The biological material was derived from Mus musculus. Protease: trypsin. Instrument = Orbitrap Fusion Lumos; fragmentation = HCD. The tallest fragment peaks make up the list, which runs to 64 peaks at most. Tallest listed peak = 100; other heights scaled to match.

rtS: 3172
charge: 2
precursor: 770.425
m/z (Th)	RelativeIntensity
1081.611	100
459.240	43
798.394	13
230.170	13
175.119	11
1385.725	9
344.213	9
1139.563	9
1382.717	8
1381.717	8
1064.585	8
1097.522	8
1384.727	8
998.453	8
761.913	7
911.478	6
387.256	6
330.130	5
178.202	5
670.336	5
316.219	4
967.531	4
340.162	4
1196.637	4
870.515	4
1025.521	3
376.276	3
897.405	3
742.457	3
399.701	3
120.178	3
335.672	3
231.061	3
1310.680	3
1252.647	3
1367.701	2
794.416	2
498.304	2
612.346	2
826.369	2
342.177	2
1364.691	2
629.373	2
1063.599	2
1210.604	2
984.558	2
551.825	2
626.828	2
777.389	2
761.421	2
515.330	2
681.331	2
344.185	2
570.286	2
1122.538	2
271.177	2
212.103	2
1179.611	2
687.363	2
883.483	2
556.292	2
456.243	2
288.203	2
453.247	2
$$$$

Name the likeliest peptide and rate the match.
#1 [TMT6plex]-NDPNQLNNLIR	99%

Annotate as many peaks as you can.
- 175.12: y1
- 288.20: y2
- 515.33: y4
- 629.37: y5
- 742.46: y6
- 870.52: y7
- 984.56: y8
- 1081.61: y9
- 1196.64: y10
- 344.21: b1
- 459.24: b2
- 556.29: b3
- 670.34: b4
- 798.39: b5
- 911.48: b6
- 1025.52: b7
- 1139.56: b8
- 1252.65: b9
- 271.18: y2-17
- 498.30: y4-17
- 612.35: y5-17
- 967.53: y8-17
- 1064.59: y9-17
- 1179.61: y10-17
- 1122.54: b8-17
- 316.22: a1
- 883.48: a6
- 761.42: parent-18^2
- 761.91: parent-17^2
- 212.10: internal PN
- 340.16: internal PNQ
- 342.18: internal LNN
- 453.25: internal PNQL
- 681.33: internal PNQLNN
- 230.17: cleaved tag